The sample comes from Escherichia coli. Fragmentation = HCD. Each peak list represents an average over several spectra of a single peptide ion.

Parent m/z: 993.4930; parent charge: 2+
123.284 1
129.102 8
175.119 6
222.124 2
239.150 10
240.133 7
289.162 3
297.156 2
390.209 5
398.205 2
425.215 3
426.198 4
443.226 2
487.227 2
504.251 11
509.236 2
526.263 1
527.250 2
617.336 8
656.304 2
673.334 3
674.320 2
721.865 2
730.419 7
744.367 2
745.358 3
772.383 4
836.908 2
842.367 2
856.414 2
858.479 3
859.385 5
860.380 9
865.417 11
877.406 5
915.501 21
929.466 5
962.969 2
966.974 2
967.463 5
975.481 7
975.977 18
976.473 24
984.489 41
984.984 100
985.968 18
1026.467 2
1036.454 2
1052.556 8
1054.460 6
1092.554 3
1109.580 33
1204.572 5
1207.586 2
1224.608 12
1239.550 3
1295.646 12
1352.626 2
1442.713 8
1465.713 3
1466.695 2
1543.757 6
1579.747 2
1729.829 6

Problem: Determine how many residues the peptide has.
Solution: It contains 18 residues.

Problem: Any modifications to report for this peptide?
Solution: No reportable modification.

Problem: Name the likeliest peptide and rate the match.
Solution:
1) QKGETFADGHGQLLNTNR, probability 99%

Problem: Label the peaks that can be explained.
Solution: 175.119: y1 | 239.150: b2-H2O | 240.133: b2-NH3 | 289.162: y2 | 297.156: b3-NH3 | 390.209: y3 | 425.215: b4-H2O | 426.198: b4-NH3 | 443.226: b4 | 487.227: y4-NH3 | 504.251: y4 | 526.263: b5-H2O | 527.250: b5-NH3 | 617.336: y5 | 673.334: b6-H2O | 674.320: b6-NH3 | 721.865: y13(2+) | 730.419: y6 | 744.367: b7-H2O | 745.358: b7-NH3 | 772.383: y14(2+) | 836.908: y15(2+) | 856.414: y16-H2O(2+) | 858.479: y7 | 860.380: b8-NH3 | 865.417: y16(2+) | 877.406: b8 | 915.501: y8 | 929.466: y17(2+) | 984.489: prec-H2O(2+) | 984.984: prec-NH3(2+) | 1052.556: y9 | 1054.460: b10-NH3 | 1092.554: y10-NH3 | 1109.580: y10 | 1207.586: y11-NH3 | 1224.608: y11 | 1239.550: b12-NH3 | 1295.646: y12 | 1352.626: b13-NH3 | 1442.713: y13 | 1465.713: b14-NH3 | 1466.695: b14-NH3 isotope | 1543.757: y14 | 1579.747: b15-NH3 | 1729.829: y16